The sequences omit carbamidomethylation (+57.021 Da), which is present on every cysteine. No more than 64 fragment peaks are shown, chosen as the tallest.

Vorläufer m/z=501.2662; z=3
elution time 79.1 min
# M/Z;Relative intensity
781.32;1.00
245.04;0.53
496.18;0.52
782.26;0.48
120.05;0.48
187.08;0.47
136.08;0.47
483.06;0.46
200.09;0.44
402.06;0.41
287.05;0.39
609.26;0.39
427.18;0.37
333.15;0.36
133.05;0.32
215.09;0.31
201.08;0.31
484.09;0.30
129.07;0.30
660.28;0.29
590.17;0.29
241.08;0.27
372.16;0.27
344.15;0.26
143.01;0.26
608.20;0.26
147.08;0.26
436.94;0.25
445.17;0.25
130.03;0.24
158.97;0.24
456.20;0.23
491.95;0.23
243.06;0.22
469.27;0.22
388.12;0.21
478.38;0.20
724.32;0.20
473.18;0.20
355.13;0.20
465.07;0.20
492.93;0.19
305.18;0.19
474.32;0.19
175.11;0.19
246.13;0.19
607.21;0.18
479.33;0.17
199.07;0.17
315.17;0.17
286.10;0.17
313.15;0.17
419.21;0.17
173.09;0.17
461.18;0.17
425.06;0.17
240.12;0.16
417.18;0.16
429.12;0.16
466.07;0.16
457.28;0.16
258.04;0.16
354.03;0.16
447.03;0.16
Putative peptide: TLETYLGDLYSVK, almost certain
Calculated monoisotopic mass: 1500.7712 Da; Share of listed intensity explained: 38%; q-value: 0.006; Measured neutral mass: 1500.777 Da
Peak identities: 129.07 y1-H2O+ | 136.08 immonium Y | 147.08 y1+ | 187.08 a2+ | 215.09 b2+ | 246.13 y2+ | 315.17 y3-H2O+ | 333.15 y3+ | 344.15 b3+ | 417.18 a4+ | 427.18 b4-H2O+ | 445.17 b4+ | 496.18 y4+ | 590.17 b5-H2O+ | 608.20 b5+ | 609.26 y5+ | 724.32 y6+ | 781.32 y7+ | 782.26 y7+ 13C

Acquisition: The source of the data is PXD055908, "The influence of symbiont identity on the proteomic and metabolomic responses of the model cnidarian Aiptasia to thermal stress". Material from Exaiptasia diaphana was analysed. Experimental condition: material: host tissue fraction (symbionts removed). The peptides result from digestion with trypsin. Precursors were fragmented using HCD; instrument: Orbitrap Fusion Lumos. MS2 resolution: low (0.5 m/z tolerance).